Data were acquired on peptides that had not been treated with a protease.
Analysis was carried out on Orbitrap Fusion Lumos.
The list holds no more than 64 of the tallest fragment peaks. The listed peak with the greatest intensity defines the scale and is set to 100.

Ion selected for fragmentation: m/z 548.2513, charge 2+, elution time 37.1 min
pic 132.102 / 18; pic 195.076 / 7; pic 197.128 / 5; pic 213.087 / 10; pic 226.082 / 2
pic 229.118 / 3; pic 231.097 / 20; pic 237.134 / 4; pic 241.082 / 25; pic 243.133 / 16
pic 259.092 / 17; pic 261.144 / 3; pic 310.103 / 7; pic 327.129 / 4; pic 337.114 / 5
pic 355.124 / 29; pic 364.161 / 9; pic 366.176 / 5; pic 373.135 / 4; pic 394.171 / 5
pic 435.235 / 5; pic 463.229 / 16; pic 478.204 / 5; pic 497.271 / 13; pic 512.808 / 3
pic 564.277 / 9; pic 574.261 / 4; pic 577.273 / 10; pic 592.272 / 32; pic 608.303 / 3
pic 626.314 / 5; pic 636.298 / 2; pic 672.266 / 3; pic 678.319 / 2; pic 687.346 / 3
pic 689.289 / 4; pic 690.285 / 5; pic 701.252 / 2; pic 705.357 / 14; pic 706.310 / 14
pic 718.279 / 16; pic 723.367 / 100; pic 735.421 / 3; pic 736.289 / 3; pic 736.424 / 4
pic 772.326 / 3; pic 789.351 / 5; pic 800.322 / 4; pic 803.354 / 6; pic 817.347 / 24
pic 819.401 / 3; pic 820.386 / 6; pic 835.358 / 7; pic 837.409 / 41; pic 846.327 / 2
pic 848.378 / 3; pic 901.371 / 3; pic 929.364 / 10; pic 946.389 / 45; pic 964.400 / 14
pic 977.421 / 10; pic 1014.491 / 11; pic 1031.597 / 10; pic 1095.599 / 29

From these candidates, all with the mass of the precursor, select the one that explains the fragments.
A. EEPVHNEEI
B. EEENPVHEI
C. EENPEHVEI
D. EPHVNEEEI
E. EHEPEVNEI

C = EENPEHVEI.

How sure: 99%
What each peak is: 132.10: y1, 229.12: int(VE), 231.10: a2, 237.13: int(HV), 241.08: b2-H2O, 243.13: y2-H2O, 259.09: b2, 261.14: y2, 355.12: b3-H2O, 364.16: int(PEH), 366.18: int(EHV), 373.14: b3, 463.23: int(PEHV), 478.20: int(NPEH), 497.27: y4, 592.27: int(PEHVE), 608.30: y5-H2O, 626.31: y5, 705.36: y6-H2O, 718.28: b6-H2O, 723.37: y6, 736.29: b6, 817.35: b7-H2O, 819.40: y7-H2O, 820.39: y7-NH3, 835.36: b7, 837.41: y7, 946.39: b8-H2O, 964.40: b8